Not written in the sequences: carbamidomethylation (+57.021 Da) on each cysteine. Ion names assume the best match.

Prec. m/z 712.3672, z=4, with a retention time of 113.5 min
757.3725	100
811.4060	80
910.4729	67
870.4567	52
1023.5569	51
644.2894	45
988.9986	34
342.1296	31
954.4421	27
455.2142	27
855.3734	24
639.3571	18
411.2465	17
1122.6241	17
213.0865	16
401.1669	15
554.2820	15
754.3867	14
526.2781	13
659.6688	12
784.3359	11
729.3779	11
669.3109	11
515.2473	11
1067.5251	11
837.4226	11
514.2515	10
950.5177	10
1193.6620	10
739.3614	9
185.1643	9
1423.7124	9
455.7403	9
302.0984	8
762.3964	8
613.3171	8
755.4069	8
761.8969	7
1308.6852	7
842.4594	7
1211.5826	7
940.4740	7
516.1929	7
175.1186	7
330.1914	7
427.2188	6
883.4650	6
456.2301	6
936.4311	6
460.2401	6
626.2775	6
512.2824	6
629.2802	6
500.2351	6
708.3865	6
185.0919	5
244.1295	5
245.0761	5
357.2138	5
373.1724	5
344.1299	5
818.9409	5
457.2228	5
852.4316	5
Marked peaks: y1 175.1186, internal PD-CO 185.0919, internal PD 213.0865, b2 244.1295, internal DE 245.0761, internal DDA 302.0984, internal PDE 342.1296, b3 373.1724, internal EAAE 401.1669, y3 411.2465, b8-NH3(2+) 427.2188, internal IPDE 455.2142, y8(2+) 455.7403, y9(2+) 512.2824, b5 515.2473, y4 526.2781, internal PDELV 554.2820, b6-H2O 626.2775, y5 639.3571, b6 644.2894, y18(3+) 659.6688, internal PDELVD 669.3109, a7 729.3779, b7-H2O 739.3614, y6 754.3867, b7 757.3725, y14(2+) 761.8969, y14(2+) isotope 762.3964, y7 811.4060, a8 842.4594, b8 870.4567, y8 910.4729, y17(2+) 940.4740, y18(2+) 988.9986, y9 1023.5569, y10 1122.6241, y11 1193.6620, b11 1211.5826, y12 1308.6852
Possible identities:
#1 KDEAAEIIPDELVDDAVIVGDIDHVR (high)
Modifications: none
Calculated mass: 2845.4345 Da
Bonds covered: 20 of 25
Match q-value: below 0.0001
Source protein: Putative coenzyme F420-dependent oxidoreductase Rv3520c (Rv3520c, O53565)
Location: 291-316
Organism: Mycobacterium tuberculosis
Precursor neutral mass: 2845.440 Da

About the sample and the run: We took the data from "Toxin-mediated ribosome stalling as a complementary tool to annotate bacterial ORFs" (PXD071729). Species of origin: Mycobacterium tuberculosis H37Rv. The protein sample was treated with trypsin for digestion. The instrument was Orbitrap Eclipse.